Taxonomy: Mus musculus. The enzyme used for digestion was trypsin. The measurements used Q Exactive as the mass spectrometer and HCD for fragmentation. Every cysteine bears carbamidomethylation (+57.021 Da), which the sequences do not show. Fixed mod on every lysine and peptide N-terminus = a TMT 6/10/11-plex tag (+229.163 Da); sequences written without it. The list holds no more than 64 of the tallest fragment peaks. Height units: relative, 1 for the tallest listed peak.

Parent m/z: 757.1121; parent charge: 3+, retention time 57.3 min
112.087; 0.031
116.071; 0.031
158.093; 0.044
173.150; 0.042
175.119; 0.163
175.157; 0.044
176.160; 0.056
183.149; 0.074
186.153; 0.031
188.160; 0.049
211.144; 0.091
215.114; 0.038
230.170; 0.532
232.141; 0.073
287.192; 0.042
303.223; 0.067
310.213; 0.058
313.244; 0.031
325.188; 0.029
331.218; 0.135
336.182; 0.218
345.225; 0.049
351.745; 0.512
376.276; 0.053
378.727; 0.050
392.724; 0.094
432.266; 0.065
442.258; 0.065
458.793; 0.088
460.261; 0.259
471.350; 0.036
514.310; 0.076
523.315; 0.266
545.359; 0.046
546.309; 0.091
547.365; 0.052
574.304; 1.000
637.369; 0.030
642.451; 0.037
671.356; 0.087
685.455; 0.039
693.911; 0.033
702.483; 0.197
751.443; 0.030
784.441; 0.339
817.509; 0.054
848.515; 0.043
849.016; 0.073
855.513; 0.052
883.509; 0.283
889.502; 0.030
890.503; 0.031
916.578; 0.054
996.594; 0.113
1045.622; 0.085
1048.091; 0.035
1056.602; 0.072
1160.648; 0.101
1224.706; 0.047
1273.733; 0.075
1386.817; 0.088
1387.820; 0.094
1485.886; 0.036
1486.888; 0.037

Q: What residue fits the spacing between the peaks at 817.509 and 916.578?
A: The match is valine (V): gap 99.069, residue mass 99.068.

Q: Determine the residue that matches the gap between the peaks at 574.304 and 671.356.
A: Between the peaks lies a gap of 97.052, matching proline (P), for which the residue mass is 97.053.

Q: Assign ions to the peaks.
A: b3+ 574.304, whole tag 230.170, y4++ 351.745, b5+ 784.441, b6+ 883.509, y7++ 523.315, b2+ 460.261, y4+ 702.483, y1+ 175.119, b1+ 331.218, b7+ 996.594, y8+ 1160.648, y10+ M+1 1387.820, a3+ 546.309, int(PL) 211.144, y10+ 1386.817, y6++ 458.793, b4+ 671.356, y7+ 1045.622, y7-H2O++ 514.310, y9+ 1273.733, int(PL-CO) 183.149, y2+ 232.141, y13++ M+1 849.016, a1+ 303.223, a2+ 432.266, int(PLV) 310.213, y6+ 916.578, y5+ 817.509, a6+ 855.513, y3+ 345.225, b9+ 1224.706, y1-NH3+ 158.093, y13++ 848.515, y4-NH3+ 685.455, y2-NH3+ 215.114, y11+ M+1 1486.888, y11+ 1485.886, int(KI) 471.350, y10++ 693.911, Imm-R-NH3 112.087, prec-NH3+++ 751.443, y9++ 637.369, int(NPL) 325.188

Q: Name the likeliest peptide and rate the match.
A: {"TENPLVLIDEVDKIGR": "high, 99%"}